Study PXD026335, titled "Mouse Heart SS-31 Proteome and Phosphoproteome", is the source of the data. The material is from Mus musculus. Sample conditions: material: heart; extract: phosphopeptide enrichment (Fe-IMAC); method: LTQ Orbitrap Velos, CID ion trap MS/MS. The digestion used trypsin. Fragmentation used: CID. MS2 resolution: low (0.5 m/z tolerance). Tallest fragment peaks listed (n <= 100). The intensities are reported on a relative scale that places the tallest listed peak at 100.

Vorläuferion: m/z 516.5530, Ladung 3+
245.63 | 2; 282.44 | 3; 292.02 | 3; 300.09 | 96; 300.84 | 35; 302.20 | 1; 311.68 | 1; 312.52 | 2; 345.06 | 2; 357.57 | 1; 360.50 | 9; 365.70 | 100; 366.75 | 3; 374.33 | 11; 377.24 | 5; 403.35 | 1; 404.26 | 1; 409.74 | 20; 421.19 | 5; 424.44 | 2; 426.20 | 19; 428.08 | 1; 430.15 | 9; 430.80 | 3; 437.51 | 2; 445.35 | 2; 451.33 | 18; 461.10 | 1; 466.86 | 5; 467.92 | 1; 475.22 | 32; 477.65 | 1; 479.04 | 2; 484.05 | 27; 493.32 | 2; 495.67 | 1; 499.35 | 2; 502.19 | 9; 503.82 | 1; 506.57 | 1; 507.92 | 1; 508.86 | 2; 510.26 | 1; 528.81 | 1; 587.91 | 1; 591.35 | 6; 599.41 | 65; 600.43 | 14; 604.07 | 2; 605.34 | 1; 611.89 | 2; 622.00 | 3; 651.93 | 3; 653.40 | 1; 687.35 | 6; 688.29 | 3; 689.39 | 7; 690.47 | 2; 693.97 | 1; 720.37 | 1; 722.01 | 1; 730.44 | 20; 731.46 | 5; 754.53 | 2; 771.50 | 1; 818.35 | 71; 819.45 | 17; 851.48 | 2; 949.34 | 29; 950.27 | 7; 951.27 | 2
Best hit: RAS(ph)T(ph)IEMPQQAR
Assignment confidence: 0.99
Elemental formula: C56H100N20O25P2S
Precursor mass error: +0.5 ppm
Bonds covered: 5 of 11
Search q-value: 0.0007
From protein: Phospholamban (Pln, P61014)
Neutral mass: 1546.637 Da
Matched peaks:
374.33,y3
502.19,y4
599.41,y5
300.09,y5 2+
730.44,y6
365.70,y6 2+
430.15,y7 2+
689.39,b5
818.35,b6
409.74,b6 2+
949.34,b7
475.22,b7 2+
377.24,b3-H2O
591.35,b5-H3PO4
426.20,b7-H3PO4 2+
484.05,precursor-H3PO4 3+
600.43,y5 M+1
690.47,b5 M+1
731.46,y6 M+1
819.45,b6 M+1
950.27,b7 M+1